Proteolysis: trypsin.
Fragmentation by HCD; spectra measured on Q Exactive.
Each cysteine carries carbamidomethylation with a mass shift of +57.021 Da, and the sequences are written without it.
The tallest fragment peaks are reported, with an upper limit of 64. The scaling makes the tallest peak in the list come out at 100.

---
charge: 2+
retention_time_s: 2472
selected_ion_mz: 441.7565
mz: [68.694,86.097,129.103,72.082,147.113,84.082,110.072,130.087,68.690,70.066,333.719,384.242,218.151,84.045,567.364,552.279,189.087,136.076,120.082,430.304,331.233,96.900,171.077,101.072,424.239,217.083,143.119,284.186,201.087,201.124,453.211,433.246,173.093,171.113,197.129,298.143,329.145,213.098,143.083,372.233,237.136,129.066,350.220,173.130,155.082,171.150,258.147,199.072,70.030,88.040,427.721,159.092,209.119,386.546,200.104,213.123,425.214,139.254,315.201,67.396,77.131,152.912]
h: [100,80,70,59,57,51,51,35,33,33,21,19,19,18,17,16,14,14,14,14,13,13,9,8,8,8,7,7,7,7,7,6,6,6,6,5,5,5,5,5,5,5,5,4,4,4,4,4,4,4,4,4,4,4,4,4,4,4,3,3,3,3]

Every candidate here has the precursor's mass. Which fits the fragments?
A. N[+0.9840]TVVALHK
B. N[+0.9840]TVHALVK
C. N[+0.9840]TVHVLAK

Answer C: N[+0.9840]TVHVLAK.

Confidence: almost certain
Marked peaks: immonium V = 72.082, immonium K-NH3 = 84.082, immonium L/I = 86.097, a1 = 88.040, immonium H = 110.072, y1-H2O = 129.103, y1-NH3 = 130.087, y1 = 147.113, a2 = 189.087, b2-H2O = 199.072, y2-NH3 = 201.124, b2 = 217.083, y2 = 218.151, int. VH = 237.136, y5^2+ = 284.186, b3-H2O = 298.143, y3 = 331.233, y6^2+ = 333.719, int. HVL = 350.220, y7^2+ = 384.242, a4 = 425.214, y4 = 430.304, p-NH3^2+ = 433.246, b4 = 453.211, b5 = 552.279, y5 = 567.364